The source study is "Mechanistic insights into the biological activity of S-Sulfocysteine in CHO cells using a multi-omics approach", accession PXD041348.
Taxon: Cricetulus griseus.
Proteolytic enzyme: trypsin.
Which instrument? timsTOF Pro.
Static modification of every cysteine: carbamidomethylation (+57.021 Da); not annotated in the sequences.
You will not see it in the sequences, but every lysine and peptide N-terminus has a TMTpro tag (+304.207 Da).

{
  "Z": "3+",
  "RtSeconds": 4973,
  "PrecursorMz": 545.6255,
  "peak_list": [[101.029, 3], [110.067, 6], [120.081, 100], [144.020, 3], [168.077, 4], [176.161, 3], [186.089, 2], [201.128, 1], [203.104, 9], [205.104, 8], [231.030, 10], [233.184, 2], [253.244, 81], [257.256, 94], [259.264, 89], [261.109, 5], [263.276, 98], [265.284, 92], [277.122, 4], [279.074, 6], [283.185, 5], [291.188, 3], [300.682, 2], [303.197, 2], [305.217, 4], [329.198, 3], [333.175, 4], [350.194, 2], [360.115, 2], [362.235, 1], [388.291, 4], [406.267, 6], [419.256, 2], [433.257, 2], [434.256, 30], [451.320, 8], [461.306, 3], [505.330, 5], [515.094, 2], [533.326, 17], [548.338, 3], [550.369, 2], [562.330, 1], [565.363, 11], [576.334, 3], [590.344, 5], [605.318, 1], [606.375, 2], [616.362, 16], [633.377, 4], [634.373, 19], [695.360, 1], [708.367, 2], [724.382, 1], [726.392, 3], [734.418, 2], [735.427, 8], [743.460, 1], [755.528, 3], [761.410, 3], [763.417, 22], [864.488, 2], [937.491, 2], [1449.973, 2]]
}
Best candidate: EVTEFCNK
How sure: 99%
Modifications: only the fixed ones
Monoisotopic mass: 1633.8631 Da
Mass error: -5.1 ppm
Intensity explained: 29%
Residues the ladder does not order: F5-C6
Peak labels: 120.081 imm(F) | 434.256 b1 | 763.417 b4 | 634.373 b3 | 533.326 b2 | 616.362 b3-H2O | 565.363 y2 | 451.320 y1 | 505.330 a2 | 283.185 y2++ | 305.217 intact tag | 548.338 y2-NH3 | 606.375 a3 | 708.367 y3-NH3